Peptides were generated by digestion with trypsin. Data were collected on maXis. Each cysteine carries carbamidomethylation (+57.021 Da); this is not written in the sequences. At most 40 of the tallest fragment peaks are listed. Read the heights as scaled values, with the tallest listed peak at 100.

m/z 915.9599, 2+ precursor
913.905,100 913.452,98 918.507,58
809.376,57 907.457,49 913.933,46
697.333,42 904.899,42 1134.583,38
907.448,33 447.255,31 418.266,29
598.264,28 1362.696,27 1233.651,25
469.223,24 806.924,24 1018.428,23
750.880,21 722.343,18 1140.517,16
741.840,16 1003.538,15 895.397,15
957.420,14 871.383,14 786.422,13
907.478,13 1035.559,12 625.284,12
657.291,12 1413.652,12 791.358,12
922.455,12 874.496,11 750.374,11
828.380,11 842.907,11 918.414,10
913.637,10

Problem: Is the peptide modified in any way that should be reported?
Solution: None to report.

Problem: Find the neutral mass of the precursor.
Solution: Take the m/z, subtract 1.00728, multiply what remains by 2, and you get 1829.905 Da.

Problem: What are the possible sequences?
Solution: SMLHEVMEQQTVSIAK
Assignment confidence: near certain, 99%

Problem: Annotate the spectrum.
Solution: y4 418.266, b4 469.223, b5 598.264, b6 697.333, b13-H2O 2+ 741.840, y13 2+ 750.374, y14 2+ 806.924, b7 828.380, b15 2+ 842.907, y8 874.496, precursor-NH3 2+ 907.448, b8 957.420, y9 1003.538, y10 1134.583, y11 1233.651, y12 1362.696, b12 1413.652

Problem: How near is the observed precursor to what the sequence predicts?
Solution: Since the calculated m/z is 915.9581, the error works out to +2.0 ppm.

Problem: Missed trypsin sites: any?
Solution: None.

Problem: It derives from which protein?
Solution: DNA replication licensing factor MCM4 (MCM4, Q0WVF5), residues 560 to 575; it is shared, with other genes numbering 2.

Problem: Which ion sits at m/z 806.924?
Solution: Identity of m/z 806.924: y14 2+ - the last 14 residues (LHEVMEQQTVSIAK), charge 2+.